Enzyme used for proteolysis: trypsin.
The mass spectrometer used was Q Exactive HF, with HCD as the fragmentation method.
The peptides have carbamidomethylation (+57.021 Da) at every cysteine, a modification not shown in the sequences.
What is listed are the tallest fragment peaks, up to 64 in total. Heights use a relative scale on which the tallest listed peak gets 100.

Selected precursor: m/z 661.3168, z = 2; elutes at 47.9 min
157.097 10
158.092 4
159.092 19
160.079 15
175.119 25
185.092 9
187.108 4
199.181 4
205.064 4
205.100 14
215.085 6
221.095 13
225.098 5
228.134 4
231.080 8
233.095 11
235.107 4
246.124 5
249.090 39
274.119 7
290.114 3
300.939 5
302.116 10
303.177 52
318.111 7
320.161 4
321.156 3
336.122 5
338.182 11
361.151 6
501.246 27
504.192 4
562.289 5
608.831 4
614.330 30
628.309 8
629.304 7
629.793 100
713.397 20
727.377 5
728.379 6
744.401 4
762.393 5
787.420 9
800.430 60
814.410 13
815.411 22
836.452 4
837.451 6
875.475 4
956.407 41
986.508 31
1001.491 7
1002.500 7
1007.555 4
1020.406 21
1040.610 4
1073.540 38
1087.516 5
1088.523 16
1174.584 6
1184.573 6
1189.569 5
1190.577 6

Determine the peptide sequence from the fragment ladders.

The precursor sits at m/z 661.3168 with charge 2+, so the neutral mass is 1320.619 Da.

The y ladder begins at 19.018 (water plus a proton) and is read from the C-terminus:
y1 175.119: +156.101 = R
y2 338.182: +163.063 = Y
y3 501.246: +163.064 = Y
y4 614.330: +113.084 = L/I
y5 713.397: +99.067 = V
y6 800.430: +87.033 = S
y7 986.508: +186.078 = W
y8 1073.540: +87.032 = S
y9 1174.584: +101.044 = T
Difference between MH+ and the last y ion: 147.04 = M(+15.99)

Reading the b ions from the N-terminus, with a proton (1.007) as the start:
b2 249.090: +248.083 = tentatively M(+15.99) + T, order unknown
b3 336.122: +87.032 = S

With a calculated mass of 1320.617 Da, M(ox)TSWSVIYYR is the matched peptide. The steps do not tell L from I, so the letters chosen there are not shown by the ladders.

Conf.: confident, 99%
Ions assigned: y1-NH3 at 158.092, W immonium at 159.092, y1 at 175.119, b2-CH4SO at 185.092, internal SV at 187.108, a2 at 221.095, b2-H2O at 231.080, internal SW-CO at 246.124, b2 at 249.090, internal SW at 274.119, b3-H2O at 318.111, y2-NH3 at 321.156, b3 at 336.122, y2 at 338.182, internal SWS at 361.151, y3 at 501.246, b4-H2O at 504.192, y4 at 614.330, y5 at 713.397, y6 at 800.430, y7 at 986.508, y8 at 1073.540, y9 at 1174.584